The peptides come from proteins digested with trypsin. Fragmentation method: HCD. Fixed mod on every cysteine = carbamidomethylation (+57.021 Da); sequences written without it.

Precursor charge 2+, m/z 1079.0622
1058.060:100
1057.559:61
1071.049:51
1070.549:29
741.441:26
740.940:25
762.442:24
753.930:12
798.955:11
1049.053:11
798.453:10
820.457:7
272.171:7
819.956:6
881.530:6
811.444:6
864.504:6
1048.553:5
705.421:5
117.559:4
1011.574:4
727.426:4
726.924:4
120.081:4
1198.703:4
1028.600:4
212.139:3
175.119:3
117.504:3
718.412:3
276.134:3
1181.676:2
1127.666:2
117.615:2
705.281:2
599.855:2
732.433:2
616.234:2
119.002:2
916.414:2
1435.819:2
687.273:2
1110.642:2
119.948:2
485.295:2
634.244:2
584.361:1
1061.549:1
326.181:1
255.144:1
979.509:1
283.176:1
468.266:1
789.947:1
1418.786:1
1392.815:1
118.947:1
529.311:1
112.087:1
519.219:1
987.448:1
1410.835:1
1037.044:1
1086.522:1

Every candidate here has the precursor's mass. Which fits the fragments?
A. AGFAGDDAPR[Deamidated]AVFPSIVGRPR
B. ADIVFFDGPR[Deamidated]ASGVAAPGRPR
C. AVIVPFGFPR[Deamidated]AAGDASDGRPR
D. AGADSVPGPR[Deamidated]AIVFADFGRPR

Option A, AGFAGDDAPR[Deamidated]AVFPSIVGRPR. Counting the matched b and y ions gives 16 for A, 3 for B, 3 for C and 4 for D.

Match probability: 0.90
Assignments: 175.119 is y1+, 272.171 is y2+, 485.295 is y4+, 584.361 is y5+, 881.530 is y8+, 1028.600 is y9+, 1127.666 is y10+, 1198.703 is y11+, 599.855 is y11++, 726.924 is y13++, 762.442 is y14++, 819.956 is y15++, 276.134 is b3+, 519.219 is b6+, 634.244 is b7+, 705.281 is b8+, 255.144 is y2-NH3+, 468.266 is y4-NH3+, 864.504 is y8-NH3+, 1011.574 is y9-NH3+, 1110.642 is y10-NH3+, 1181.676 is y11-NH3+, 1435.819 is y13-NH3+, 718.412 is y13-NH3++, 753.930 is y14-NH3++, 811.444 is y15-NH3++, 616.234 is b7-H2O+, 687.273 is b8-H2O+, 1070.549 is parent-NH3++, 326.181 is int APR[Deamidated], 112.087 is imm R-NH3, 120.081 is imm F, 727.426 is y13++ isotope, 820.457 is y15++ isotope, 1071.049 is parent-NH3++ isotope